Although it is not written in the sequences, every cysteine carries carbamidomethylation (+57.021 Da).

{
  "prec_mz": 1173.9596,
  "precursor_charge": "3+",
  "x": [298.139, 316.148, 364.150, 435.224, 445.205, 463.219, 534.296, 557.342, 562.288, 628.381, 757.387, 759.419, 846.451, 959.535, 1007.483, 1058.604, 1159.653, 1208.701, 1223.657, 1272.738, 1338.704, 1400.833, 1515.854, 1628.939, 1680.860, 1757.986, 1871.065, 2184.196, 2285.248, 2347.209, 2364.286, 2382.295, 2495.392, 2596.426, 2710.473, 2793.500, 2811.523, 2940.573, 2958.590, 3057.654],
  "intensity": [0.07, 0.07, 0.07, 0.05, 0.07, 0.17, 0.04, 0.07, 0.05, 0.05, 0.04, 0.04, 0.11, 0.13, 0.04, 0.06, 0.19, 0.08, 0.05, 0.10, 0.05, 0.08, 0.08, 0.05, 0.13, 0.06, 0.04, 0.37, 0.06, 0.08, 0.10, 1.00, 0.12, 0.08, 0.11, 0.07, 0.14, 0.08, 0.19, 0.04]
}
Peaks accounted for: y5 = 557.342, y6 = 628.381, y7 = 759.419, y8 = 846.451, y9 = 959.535, y10 = 1058.604, y11 = 1159.653, y12 = 1272.738, y13 = 1400.833, y14 = 1515.854, y15 = 1628.939, y16 = 1757.986, y17 = 1871.065, y20 = 2184.196, y21 = 2285.248, y22 = 2382.295, y23 = 2495.392, y24 = 2596.426, y25 = 2710.473, y26 = 2811.523, y27 = 2958.590, y28 = 3057.654, b3 = 316.148, b4 = 463.219, b5 = 562.288, y22-H2O = 2364.286, y26-H2O = 2793.500, y27-H2O = 2940.573, b3-H2O = 298.139, b4-H2O = 445.205, b9-H2O = 1007.483, a4 = 435.224, a5 = 534.296, internal-SEF = 364.150
Possible identities: {"VSEFVFTNTLPTPSELELDKITVLSMAPTIAR": "99%"}
Formula: C159H259N37O50S
Calculated monoisotopic mass: 3518.8582 Da
Precursor mass error: -0.4 ppm
Organism: Streptomyces rimosus
Measured neutral mass: 3518.857 Da
Order not shown by the fragments: V1-E3, P13-E15, P28-R32

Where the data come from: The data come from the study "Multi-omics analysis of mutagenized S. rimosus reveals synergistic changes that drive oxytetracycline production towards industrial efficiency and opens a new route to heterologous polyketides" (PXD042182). Sampled organism(s): Streptomyces rimosus subsp. rimosus. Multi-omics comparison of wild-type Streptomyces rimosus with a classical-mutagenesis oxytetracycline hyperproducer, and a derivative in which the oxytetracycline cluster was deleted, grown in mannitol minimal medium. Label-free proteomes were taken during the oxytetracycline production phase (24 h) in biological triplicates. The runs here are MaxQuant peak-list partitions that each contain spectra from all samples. Sample conditions: material: cells. Digestion enzyme: trypsin. Acquisition instrument: Q Exactive HF. Fragment m/z values are singly charged equivalents where a charge could be assigned, and as recorded otherwise.